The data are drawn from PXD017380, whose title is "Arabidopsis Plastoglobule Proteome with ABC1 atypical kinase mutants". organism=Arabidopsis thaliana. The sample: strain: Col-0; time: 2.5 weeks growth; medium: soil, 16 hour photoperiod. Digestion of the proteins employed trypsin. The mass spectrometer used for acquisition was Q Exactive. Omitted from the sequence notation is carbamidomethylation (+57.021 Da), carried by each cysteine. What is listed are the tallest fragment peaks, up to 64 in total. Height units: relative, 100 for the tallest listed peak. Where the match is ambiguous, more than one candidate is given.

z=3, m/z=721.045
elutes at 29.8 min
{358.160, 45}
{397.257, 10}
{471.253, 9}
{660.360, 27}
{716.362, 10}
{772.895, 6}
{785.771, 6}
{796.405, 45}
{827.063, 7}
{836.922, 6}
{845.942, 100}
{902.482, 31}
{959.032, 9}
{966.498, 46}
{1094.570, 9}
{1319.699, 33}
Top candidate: DELIVGSQPQKPEDIDHLK - strong, 90%
PTMs: none
Chemical formula: C94H153N25O33
Monoisotopic mass: 2160.1063 Da
Matched intensity: 93%
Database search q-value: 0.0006
Observed mass: 2160.113 Da
Order not shown by the fragments: D1-E2, G6-Q8, P9-Q10, P12-D16, H17-K19
Assignments: 358.16 b_3 | 397.26 y_3 | 471.25 b_4 | 660.36 y_11++ | 796.41 y_14++ | 836.92 y_15-H2O++ | 845.94 y_15++ | 902.48 y_16++ | 959.03 y_17++ | 966.50 y_8 | 1094.57 y_9 | 1319.70 y_11